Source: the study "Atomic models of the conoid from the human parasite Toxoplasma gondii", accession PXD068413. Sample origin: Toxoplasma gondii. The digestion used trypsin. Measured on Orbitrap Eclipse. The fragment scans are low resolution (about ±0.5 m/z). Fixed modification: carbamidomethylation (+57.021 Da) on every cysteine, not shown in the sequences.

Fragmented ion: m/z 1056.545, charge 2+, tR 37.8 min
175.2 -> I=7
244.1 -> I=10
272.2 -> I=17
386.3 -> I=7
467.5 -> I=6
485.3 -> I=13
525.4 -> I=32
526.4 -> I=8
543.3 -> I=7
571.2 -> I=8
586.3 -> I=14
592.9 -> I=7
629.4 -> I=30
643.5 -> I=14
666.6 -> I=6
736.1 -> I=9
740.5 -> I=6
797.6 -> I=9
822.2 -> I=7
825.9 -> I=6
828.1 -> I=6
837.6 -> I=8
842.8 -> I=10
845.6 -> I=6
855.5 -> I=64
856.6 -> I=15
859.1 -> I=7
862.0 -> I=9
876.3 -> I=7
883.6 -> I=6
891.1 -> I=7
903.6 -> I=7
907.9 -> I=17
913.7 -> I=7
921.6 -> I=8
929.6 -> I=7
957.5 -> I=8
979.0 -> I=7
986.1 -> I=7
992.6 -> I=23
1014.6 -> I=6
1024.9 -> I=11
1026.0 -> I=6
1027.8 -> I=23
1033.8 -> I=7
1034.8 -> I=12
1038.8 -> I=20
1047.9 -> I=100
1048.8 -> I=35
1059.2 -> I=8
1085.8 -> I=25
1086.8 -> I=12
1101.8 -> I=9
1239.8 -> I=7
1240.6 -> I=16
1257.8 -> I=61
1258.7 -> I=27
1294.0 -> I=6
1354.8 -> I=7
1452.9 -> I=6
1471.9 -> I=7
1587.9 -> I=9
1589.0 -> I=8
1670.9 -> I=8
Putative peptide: KAVSVTGPN[Deamidated]GDFVQGEPRPR
Reliability: firm
Other contenders: none
Mods: deamidation on N9
Molecular formula: C91H146N28O30
Monoisotopic mass: 2111.0760 Da
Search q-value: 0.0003
Organism: Toxoplasma gondii
Measured neutral mass: 2111.075 Da
Peak annotations: 175.2 [y1] | 272.2 [y2] | 386.3 [b4] | 467.5 [b5-H2O] | 485.3 [b5] | 525.4 [y4] | 526.4 [y4 M+1] | 586.3 [b6] | 629.4 [y11^2+] | 643.5 [b7] | 740.5 [b8] | 837.6 [b9-H2O] | 855.5 [b9] | 856.6 [b9 M+1] | 907.9 [y17^2+] | 921.6 [y8-NH3] | 992.6 [y19^2+] | 1027.8 [b11] | 1047.9 [prec-H2O^2+] | 1085.8 [y9] | 1086.8 [y9 M+1] | 1239.8 [y11-H2O] | 1240.6 [y11-NH3] | 1257.8 [y11] | 1258.7 [y11 M+1] | 1354.8 [y12-H2O] | 1452.9 [y13-NH3] | 1587.9 [b16] | 1589.0 [b16 M+1]